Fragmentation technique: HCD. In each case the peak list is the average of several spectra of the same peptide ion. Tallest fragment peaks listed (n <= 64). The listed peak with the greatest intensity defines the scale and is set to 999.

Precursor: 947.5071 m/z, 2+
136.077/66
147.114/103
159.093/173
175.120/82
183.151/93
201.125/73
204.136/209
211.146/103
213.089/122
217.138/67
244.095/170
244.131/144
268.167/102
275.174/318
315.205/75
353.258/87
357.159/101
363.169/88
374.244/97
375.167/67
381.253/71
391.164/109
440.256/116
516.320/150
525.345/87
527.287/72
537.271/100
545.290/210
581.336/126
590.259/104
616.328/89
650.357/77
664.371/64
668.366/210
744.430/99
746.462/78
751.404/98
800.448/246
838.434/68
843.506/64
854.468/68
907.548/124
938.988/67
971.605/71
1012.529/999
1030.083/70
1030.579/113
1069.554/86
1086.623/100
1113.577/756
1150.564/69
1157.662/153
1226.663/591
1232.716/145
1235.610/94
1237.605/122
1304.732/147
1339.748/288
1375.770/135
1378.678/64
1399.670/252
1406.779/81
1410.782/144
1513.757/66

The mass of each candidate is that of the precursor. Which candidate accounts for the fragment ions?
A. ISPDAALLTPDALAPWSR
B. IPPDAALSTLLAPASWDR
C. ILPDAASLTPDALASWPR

A

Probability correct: 99%
Explained peaks: 159.09 -> imm W, 175.12 -> y1+, 201.13 -> b2+, 213.09 -> int. PD, 537.27 -> b6-H2O+, 545.29 -> y4+, 581.34 -> int. PDAALL, 616.33 -> y5+, 650.36 -> b7-H2O+, 668.37 -> b7+, 800.45 -> y7+, 1012.53 -> y9+, 1113.58 -> y10+, 1226.66 -> y11+, 1339.75 -> y12+, 1410.78 -> y13+